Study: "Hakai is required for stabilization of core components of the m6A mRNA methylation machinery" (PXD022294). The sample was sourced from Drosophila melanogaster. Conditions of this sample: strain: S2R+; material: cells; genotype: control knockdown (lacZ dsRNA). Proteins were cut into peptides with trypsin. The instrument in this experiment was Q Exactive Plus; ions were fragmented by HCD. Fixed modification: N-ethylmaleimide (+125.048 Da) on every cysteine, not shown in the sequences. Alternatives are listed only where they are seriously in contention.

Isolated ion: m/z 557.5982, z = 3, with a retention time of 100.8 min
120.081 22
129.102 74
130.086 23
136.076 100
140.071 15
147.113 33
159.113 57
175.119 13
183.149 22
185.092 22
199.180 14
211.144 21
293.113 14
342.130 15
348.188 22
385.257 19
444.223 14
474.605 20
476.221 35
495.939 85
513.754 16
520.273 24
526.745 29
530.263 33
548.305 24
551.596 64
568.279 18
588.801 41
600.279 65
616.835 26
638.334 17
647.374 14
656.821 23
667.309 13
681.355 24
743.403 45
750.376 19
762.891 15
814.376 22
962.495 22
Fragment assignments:
| m/z | ion |
|---|---|
| 120.081 | imm F |
| 129.102 | y1-H2O |
| 130.086 | y1-NH3 |
| 147.113 | y1 |
| 342.130 | b3-NH3 |
| 444.223 | y8-CH4SO^2 |
| 476.221 | y8^2 |
| 520.273 | y5 |
| 526.745 | y9^2 |
| 551.596 | precursor-H2O^3 |
| 568.279 | y10-CH4SO^2 |
| 600.279 | y10^2 |
| 656.821 | y11^2 |
| 667.309 | y6 |
| 750.376 | y7-CH4SO |
| 814.376 | y7 |
Putative peptide: QTEIFTHFM(ox)TNSAK
P(correct): 0.99
Precursor mass error: -2.5 ppm; Backbone bonds with an ion: 8 of 13; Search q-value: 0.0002; Protein: Chromatin-remodeling complex ATPase chain Iswi (Iswi, Q24368)
Probable second peptide in the scan: SGYEAAKWEVTVSNK (3+, m/z 556.95): y3 348.188, y5 548.305, y6 647.374, y8 962.495